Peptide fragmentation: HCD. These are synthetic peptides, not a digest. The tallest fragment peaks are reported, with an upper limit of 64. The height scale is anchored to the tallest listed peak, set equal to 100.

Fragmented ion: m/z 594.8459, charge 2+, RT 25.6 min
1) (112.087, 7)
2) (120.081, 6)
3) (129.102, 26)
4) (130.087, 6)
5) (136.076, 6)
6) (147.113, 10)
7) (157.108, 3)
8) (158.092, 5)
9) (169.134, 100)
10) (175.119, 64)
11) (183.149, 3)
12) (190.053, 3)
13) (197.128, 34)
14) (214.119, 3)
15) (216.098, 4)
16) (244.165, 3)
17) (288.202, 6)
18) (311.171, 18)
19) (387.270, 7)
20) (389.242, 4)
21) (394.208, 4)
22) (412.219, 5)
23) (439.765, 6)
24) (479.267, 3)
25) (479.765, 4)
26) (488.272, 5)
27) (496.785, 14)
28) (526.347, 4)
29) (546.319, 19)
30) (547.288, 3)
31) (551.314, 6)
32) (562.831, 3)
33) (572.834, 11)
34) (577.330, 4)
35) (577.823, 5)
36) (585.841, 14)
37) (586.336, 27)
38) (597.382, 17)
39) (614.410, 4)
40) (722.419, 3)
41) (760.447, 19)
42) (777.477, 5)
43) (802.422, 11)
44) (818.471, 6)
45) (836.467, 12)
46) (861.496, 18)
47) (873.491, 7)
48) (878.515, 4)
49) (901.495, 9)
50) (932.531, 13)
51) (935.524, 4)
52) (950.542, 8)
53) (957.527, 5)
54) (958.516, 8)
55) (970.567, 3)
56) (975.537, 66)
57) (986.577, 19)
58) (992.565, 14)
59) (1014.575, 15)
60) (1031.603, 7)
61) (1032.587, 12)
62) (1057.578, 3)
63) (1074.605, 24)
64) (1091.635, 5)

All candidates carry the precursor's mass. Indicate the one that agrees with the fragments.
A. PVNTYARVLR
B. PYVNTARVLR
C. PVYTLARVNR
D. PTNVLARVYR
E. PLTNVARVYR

Select A (PVNTYARVLR).

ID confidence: very high
Assignments:
169.134 → a2+
975.537 → y8-NH3+
175.119 → y1+
197.128 → b2+
586.336 → precursor-NH3++
1074.605 → y9-NH3+
546.319 → y9++
986.577 → a9+
760.447 → y6-NH3+
311.171 → b3+
861.496 → y7-NH3+
597.382 → y5-NH3+
1014.575 → b9+
496.785 → y8++
992.565 → y8+
585.841 → precursor-H2O++
802.422 → b7+
901.495 → b8+
387.270 → y3+
873.491 → a8+
112.087 → immonium R-NH3
136.076 → immonium Y
288.202 → y2+
439.765 → y7++
777.477 → y6+
412.219 → b4+
1091.635 → y9+
488.272 → y8-NH3++
158.092 → y1-NH3+
878.515 → y7+
394.208 → b4-H2O+
614.410 → y5+
389.242 → y6++
216.098 → NT internal
526.347 → y4-NH3+
214.119 → VN internal
157.108 → y1-H2O+